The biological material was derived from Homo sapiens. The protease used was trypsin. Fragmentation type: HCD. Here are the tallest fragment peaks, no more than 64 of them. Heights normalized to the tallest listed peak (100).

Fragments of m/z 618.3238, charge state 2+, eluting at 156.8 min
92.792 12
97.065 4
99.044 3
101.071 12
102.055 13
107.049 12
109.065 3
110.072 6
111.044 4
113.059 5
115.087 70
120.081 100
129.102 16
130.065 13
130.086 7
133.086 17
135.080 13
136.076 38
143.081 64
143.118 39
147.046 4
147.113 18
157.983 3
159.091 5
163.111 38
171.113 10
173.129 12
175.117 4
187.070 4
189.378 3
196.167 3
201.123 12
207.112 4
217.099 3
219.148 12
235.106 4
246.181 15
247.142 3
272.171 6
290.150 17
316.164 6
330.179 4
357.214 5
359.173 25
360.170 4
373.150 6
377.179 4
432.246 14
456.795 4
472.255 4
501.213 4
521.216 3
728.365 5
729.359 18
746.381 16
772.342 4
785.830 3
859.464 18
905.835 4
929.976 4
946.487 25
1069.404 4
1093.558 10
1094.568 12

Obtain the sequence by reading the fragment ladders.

Precursor m/z = 618.3238, charge = 2+, neutral mass = 1234.633 Da.

Starting from water plus a proton (19.018), the y series reads from the C-terminus:
y1 147.113: +128.095 = K
y2 246.181: +99.068 = V
y(n) 432.246: +186.065 = possibly W, or A + D, or E + G
y(n) 746.381: +314.135 = possibly Q + W
y(n) 859.464: +113.083 = L/I
y(n) 946.487: +87.023 = S
y(n) 1093.558: +147.071 = F
Last y ion to MH+: 142.08 = perhaps A + A

b ladder, starting at 1.007 for a proton, read from the N-terminus:
b(n) 143.081: +142.074 = perhaps A + A
b(n) 290.150: +147.069 = F
b(n) 377.179: +87.029 = S

Together the steps give <142.074>FSL<314.135><186.065>VK, with each open stretch written as its mass. Leu and Ile weigh the same, so both are written L.

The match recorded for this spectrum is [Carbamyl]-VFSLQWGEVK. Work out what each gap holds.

The gap of 142.074 is [Carbamyl]-V, calculated 142.074.
The gap of 314.135 is QW, calculated 314.138.
The gap of 186.065 is GE, calculated 186.064.
The peptide's calculated mass is 1234.635 Da.

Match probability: 0.99
Fragment ions:
147.113  y1 +K
246.181  y2 +V
432.246  y4 +GE
746.381  y6 +QW
859.464  y7 +L
946.487  y8 +S
1093.558  y9 +F
143.081  b1 +[Carbamyl]-V
290.150  b2 +F
377.179  b3 +S
129.102  y1-H2O
130.086  y1-NH3
357.214  y3-H2O
728.365  y6-H2O
729.359  y6-NH3
359.173  b3-H2O
472.255  b4-H2O
115.087  a1
173.129  SL-CO internal
187.070  GE internal
201.123  SL internal
207.112  FS-CO internal
235.106  FS internal
373.150  WGE internal
101.071  Q immonium
102.055  E immonium
120.081  F immonium
159.091  W immonium
1094.568  y9 iso1